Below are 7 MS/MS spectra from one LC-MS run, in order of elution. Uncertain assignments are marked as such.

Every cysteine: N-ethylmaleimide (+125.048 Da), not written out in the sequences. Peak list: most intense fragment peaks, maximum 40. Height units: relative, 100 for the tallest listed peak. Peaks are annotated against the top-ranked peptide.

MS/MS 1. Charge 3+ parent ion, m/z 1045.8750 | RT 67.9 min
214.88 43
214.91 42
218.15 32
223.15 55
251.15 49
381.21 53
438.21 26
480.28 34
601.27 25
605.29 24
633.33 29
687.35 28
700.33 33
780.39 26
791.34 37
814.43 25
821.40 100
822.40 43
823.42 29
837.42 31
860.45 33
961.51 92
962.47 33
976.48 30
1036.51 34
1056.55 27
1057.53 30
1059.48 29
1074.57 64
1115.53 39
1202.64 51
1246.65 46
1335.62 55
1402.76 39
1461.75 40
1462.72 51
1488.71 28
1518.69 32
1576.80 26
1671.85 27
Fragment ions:
218.15 → y2 +AK
381.21 → y3 +Y
480.28 → y4 +V
1246.65 → y12
1461.75 → y14 +TN
438.21 → b4
601.27 → b5 +Y
700.33 → b6 +V
687.35 → b12++
780.39 → b13++ +W
1074.57 → y10-H2O
605.29 → b11-NH3++
Candidates:
1) KGDHYVLNGNKFWITNGPDADVLVVYAK as its M+2 isotope (prob. 45%)
2) KGDHYVLNGNKFWITN[+0.9840]GPDADVLVVYAK as its M+1 isotope (prob. 35%)
3) KGDHYVLN[+0.9840]GNKFWITNGPDADVLVVYAK as its M+1 isotope (prob. 5%)

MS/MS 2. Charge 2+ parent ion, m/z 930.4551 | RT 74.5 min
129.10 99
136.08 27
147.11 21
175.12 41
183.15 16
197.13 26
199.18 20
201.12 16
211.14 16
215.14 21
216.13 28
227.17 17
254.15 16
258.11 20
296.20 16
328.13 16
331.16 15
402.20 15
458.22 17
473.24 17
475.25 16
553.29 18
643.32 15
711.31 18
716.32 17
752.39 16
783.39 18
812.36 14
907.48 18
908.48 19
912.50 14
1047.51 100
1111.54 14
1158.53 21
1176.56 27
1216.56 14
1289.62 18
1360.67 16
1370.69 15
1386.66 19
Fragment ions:
711.31 → y5
812.36 → y6 +T
1111.54 → y9 +SVL
1386.66 → y11 +FQ
216.13 → b2 +SK
331.16 → b3 +D
402.20 → b4 +A
473.24 → b5 +A
643.32 → b12++
Candidates:
1) SKDAAFQSVLTHVCLD as its M+1 isotope (prob. 99%)

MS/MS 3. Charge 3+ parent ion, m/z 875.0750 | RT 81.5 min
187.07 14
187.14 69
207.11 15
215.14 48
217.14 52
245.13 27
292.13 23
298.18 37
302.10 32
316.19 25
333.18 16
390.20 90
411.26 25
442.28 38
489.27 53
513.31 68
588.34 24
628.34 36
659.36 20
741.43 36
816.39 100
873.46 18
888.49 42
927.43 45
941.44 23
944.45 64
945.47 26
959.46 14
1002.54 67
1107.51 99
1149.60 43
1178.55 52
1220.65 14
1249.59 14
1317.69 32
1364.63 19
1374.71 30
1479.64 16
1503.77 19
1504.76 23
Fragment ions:
333.18 → y3 +GEK
390.20 → y4 +G
489.27 → y5 +V
588.34 → y6 +V
816.39 → y7 +C
944.45 → y8 +Q
1107.51 → y9 +Y
1178.55 → y10 +A
1249.59 → y11 +A
1479.64 → y13 +DD
215.14 → b2 +TL
316.19 → b3 +T
959.46 → b8
927.43 → y8-NH3
298.18 → b3-H2O
411.26 → b4-H2O
941.44 → b8-H2O
187.14 → a2
187.07 → int AD
292.13 → int YQ
302.10 → int ADD
Candidates:
1) TLTISQCSLADDAAYQCVVGGEK as its M+1 isotope (prob. 99%)

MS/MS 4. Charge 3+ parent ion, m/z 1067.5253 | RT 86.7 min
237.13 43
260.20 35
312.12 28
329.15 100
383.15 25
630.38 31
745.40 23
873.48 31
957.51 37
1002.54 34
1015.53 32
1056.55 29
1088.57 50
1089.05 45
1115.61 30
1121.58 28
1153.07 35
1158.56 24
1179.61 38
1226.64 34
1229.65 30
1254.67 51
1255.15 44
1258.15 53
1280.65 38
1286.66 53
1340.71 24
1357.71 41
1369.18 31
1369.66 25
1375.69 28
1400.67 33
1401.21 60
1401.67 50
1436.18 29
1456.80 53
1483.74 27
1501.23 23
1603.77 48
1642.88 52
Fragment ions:
260.20 → y2 +IK
630.38 → y5 +LQE
745.40 → y6 +D
873.48 → y7 +K
1002.54 → y8 +E
1115.61 → y9 +L
1229.65 → y10 +N
1357.71 → y11 +Q
1456.80 → y12 +V
1642.88 → y14 +SV
957.51 → y17++ +SAL
1088.57 → y19++ +M[+15.9949]D
1153.07 → y20++ +E
1258.15 → y22++ +PL
1286.66 → y23++ +G
1400.67 → y24++ +C
1436.18 → y25++ +A
329.15 → b3 +AQE
1340.71 → y11-NH3
1056.55 → y19-CH4SO++
312.12 → b3-NH3
383.15 → b4-NH3
Candidates:
1) AQEACGPLEM[+15.9949]DSALSVVQNLEKDLQEIK as its M+1 isotope (prob. 90%)

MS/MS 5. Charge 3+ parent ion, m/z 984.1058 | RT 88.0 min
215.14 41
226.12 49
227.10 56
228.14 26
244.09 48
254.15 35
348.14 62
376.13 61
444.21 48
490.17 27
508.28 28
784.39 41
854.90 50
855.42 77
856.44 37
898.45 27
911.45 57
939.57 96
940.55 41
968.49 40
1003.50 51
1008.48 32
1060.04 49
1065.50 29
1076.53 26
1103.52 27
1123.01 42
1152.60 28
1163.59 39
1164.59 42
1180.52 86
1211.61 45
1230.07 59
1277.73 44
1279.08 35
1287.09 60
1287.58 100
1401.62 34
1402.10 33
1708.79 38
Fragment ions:
508.28 → y4
784.39 → y6 +FE
1065.50 → y16++
1123.01 → y17++ +D
1180.52 → y18++ +D
1230.07 → y19++ +V
376.13 → b2 +FC
490.17 → b3 +N
348.14 → a2
Candidates:
1) FCNVDDDELREYCIQAFESFVR as its M+2 isotope (prob. 90%)

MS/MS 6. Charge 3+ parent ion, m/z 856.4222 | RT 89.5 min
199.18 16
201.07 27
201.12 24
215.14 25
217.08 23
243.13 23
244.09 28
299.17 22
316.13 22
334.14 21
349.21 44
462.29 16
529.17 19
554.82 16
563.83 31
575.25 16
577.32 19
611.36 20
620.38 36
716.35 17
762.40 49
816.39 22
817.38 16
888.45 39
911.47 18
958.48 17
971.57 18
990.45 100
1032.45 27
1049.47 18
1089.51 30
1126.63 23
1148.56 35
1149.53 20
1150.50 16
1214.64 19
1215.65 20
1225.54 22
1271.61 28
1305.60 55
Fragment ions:
349.21 → y3 +TTK
462.29 → y4 +I
577.32 → y5 +D
762.40 → y7 +GQ
990.45 → y8 +C
1089.51 → y9 +V
1305.60 → y11 +SE
816.39 → y14++ +NVL
334.14 → b3 +MTT
1049.47 → b8
1148.56 → b9 +V
316.13 → b3-H2O
1032.45 → b8-NH3
201.12 → int LS
215.14 → int TL
217.08 → int SE
244.09 → int QD
529.17 → int CGQD
Candidates:
1) MTTLFCINVLSEVCGQDITTK as its M+1 isotope (prob. 90%)

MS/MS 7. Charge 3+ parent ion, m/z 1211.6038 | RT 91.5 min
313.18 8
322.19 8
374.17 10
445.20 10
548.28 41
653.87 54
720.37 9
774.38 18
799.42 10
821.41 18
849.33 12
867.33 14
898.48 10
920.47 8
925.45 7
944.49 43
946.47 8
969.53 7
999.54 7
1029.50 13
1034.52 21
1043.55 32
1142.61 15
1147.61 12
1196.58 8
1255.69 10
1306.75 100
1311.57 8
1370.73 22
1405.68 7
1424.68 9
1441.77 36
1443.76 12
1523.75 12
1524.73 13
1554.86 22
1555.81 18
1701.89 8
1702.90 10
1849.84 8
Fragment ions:
322.19 → y2 +FR
548.28 → y4 +PE
720.37 → y6 +TA
821.41 → y7 +T
920.47 → y8 +V
1034.52 → y9 +N
1147.61 → y10 +L
1849.84 → b16
925.45 → b16++
Candidates:
1) ENMAYTVEGIRDDIEILMEFLLNVTTAPEFR as its M+3 isotope (prob. 85%)

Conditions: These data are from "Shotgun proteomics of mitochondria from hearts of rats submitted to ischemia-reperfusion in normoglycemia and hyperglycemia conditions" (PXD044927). Organism: Rattus norvegicus. Study of how hyperglycemia affects heart sensitivity to ischemia-reperfusion. Isolated rat hearts were perfused ex vivo with normoglycemic or hyperglycemic Krebs-Henseleit buffer and submitted to ischemia-reperfusion, and cardiac mitochondria were analysed by label-free shotgun proteomics. Sample conditions: material: cardiac mitochondria; treatment: ex vivo ischemia-reperfusion; medium: hyperglycemic Krebs-Henseleit buffer. Proteolysis was carried out with trypsin. Spectrometer: Q Exactive HF.